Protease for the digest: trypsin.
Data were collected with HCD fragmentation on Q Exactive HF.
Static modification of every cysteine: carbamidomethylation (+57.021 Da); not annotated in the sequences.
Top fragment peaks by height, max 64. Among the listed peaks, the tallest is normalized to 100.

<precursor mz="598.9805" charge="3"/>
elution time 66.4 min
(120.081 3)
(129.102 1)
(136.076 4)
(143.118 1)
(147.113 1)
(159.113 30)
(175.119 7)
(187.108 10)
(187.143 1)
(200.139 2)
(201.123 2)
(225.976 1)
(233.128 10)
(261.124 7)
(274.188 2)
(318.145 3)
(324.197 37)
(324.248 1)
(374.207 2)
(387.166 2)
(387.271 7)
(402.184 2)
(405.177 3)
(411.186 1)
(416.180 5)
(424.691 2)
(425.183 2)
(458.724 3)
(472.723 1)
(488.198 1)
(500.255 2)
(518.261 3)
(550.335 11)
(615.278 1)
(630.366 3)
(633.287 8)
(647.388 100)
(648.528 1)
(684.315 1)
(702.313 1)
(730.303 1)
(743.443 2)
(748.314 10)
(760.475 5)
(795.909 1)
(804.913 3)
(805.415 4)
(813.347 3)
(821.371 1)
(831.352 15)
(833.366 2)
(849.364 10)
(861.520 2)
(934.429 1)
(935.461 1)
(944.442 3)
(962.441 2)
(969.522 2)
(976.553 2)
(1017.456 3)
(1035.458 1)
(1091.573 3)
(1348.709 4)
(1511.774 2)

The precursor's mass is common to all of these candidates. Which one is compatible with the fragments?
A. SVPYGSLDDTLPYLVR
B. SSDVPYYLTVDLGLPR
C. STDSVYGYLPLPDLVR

Choose A, SVPYGSLDDTLPYLVR. b and y ions matched to peaks: 15 for A, 1 for B and 3 for C.

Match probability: 99%
Ion assignments: [(136.076, "Imm-Y"), (159.113, "a2"), (175.119, "y1"), (187.108, "b2"), (201.123, "int SL"), (233.128, "int PY-28"), (261.124, "int PY"), (274.188, "y2"), (318.145, "int PYG"), (324.197, "y5^2"), (374.207, "int LPY"), (387.271, "y3"), (405.177, "int PYGS"), (518.261, "int PYGSL"), (550.335, "y4"), (630.366, "y5-17"), (633.287, "int PYGSLD"), (647.388, "y5"), (743.443, "y6-17"), (760.475, "y6"), (795.909, "y14-18^2"), (804.913, "y14^2"), (805.415, "y14^2+i"), (861.520, "y7"), (976.553, "y8"), (1017.456, "b10-18"), (1035.458, "b10"), (1091.573, "y9"), (1348.709, "y12"), (1511.774, "y13")]